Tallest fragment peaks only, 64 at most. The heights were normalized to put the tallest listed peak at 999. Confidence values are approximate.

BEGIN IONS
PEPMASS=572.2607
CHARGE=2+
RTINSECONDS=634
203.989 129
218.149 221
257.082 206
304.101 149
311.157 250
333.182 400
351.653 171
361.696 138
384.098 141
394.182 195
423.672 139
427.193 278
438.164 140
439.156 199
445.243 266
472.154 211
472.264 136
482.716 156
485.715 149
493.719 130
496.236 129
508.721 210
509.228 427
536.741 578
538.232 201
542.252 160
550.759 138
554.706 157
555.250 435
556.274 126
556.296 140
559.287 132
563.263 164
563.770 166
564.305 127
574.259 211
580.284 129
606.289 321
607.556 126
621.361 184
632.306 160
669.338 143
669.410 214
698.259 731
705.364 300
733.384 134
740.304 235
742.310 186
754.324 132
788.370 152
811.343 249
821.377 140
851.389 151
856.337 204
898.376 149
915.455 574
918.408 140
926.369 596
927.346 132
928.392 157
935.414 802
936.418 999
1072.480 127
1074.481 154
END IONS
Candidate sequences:
1. AHDDVC[+57.0215]IDAK - high, 99%
Modified residues: carbamidomethylation on C6
Molecular formula: C46H74N14O18S
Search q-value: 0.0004
Observed mass: 1142.507 Da
Interpreted peaks:
ion	m/z
y2	218.149
y3	333.182
b4	439.156
y9^2	536.741
b5	538.232
parent-H2O^2	563.263
parent-H2O^2 iso1	563.770
y5	606.289
b6	698.259
y6	705.364
b7	811.343
a8	898.376
b8	926.369
y8	935.414
y9	1072.480

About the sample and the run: Sample from Adineta vaga. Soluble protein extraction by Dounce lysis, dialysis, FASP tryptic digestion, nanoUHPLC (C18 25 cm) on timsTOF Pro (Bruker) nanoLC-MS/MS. Sample details: material: whole animal soluble protein extract. For digestion, trypsin was used. Mass spectrometer used: timsTOF Pro.